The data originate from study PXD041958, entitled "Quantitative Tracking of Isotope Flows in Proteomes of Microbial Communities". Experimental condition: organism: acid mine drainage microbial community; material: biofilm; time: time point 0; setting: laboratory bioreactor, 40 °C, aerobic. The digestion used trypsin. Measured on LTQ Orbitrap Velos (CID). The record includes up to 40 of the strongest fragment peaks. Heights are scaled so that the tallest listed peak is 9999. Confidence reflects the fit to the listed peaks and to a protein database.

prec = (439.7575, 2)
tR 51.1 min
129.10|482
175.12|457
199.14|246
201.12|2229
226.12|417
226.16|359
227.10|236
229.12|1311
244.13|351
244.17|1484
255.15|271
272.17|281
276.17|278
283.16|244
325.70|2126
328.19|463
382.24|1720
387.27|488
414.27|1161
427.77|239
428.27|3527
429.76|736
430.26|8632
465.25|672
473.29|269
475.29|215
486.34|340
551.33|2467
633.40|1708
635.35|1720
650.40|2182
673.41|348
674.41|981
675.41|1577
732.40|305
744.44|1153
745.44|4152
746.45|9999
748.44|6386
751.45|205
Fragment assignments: 244.17 y2; 414.27 y4; 551.33 y5; 276.17 y5^2; 650.40 y6; 325.70 y6^2; 382.24 y7^2; 229.12 b2; 328.19 b3; 465.25 b4; 635.35 b6; 732.40 b7; 129.10 y1-H2O; 226.16 y2-H2O; 746.45 y7-NH3; 201.12 a2
Best match: DLVHGLPK
Assignment confidence: very strong
Modifications: none
Calculated mass: 877.5022 Da
Precursor error: -1.9 ppm
Matched intensity: 46%
Cleavages seen: 6 of 7